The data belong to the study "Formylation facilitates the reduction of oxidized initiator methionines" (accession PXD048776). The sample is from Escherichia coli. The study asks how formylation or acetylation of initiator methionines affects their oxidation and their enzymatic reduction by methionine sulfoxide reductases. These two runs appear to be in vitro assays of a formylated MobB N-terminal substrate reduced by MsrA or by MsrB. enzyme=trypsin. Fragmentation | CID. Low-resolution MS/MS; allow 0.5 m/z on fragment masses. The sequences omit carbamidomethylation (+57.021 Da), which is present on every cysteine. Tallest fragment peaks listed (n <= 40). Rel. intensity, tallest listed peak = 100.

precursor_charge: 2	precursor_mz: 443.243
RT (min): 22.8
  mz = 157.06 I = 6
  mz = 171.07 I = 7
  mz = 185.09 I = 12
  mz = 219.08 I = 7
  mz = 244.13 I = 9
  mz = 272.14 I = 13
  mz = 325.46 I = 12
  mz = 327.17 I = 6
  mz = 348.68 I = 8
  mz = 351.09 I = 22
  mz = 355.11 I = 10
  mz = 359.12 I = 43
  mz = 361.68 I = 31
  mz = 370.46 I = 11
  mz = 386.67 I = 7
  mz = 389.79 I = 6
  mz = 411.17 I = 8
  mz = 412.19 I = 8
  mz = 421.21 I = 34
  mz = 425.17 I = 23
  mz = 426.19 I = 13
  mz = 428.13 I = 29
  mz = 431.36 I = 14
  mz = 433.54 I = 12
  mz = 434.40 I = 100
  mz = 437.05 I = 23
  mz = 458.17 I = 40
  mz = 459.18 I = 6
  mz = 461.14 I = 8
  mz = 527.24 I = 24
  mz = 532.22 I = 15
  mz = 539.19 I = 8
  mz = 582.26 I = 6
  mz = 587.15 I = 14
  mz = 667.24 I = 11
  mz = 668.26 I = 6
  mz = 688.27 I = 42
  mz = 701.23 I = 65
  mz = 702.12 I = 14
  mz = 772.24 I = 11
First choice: IANEVSPR
Estimated probability: 99%
Modifications: none
Molecular formula: C37H64N12O13
Backbone bonds with an ion: 6 of 7
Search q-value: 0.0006
Species: Escherichia coli
Termini: one end was not made by the enzyme
Order not fixed by the main ion series: P7-R8
Ions assigned: 185.09: b(2)+, 272.14: y(2)+, 351.09: y(6)++, 359.12: y(3)+, 386.67: y(7)++, 411.17: b(4)-NH3+, 428.13: b(4)+, 434.40: parent-H2O++, 458.17: y(4)+, 459.18: y(4)+ isotope, 527.24: b(5)+, 587.15: y(5)+, 701.23: y(6)+, 702.12: y(6)+ isotope, 772.24: y(7)+